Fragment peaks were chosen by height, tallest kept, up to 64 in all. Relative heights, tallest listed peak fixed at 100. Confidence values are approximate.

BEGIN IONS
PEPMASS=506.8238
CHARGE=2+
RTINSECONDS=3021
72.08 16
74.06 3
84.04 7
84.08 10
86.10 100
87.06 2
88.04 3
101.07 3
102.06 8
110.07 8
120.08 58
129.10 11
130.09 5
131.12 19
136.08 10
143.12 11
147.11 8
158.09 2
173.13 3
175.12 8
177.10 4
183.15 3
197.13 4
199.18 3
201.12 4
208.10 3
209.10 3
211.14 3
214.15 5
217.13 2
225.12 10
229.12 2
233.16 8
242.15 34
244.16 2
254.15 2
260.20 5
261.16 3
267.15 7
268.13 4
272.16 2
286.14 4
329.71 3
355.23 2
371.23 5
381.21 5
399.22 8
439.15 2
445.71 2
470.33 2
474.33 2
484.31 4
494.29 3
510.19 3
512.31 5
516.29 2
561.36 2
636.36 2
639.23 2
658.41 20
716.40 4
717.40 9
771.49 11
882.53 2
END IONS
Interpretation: LQLPSTILK
Chance of being right: 0.99
Modifications: none
Molecular formula: C47H85N11O13
Monoisotopic mass: 1011.6328 Da
Error: +0.2 ppm
Cleavages seen: 6 of 8
Residues whose order the peaks leave open: L1-Q2, T6-I7
Peak assignments:
86.10,immonium L/I
242.15,b2
658.41,y6
129.10,y1-H2O
771.49,y7
225.12,b2-NH3
84.08,immonium K-NH3
147.11,y1
399.22,int(LPST)
84.04,immonium Q-NH3
130.09,y1-NH3
260.20,y2
512.31,int(PSTIL)
214.15,a2
268.13,int(PST-H2O)
286.14,int(PST)
329.71,y6++
183.15,int(LP-CO)
211.14,int(LP)
74.06,immonium T
101.07,immonium Q
882.53,y8-NH3
561.36,y5
355.23,b3
474.33,y4

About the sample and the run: The analysed material came from Phaeodactylum tricornutum. Experimental condition: material: cells. Digestion enzyme: trypsin. The spectra were recorded on Q Exactive Plus.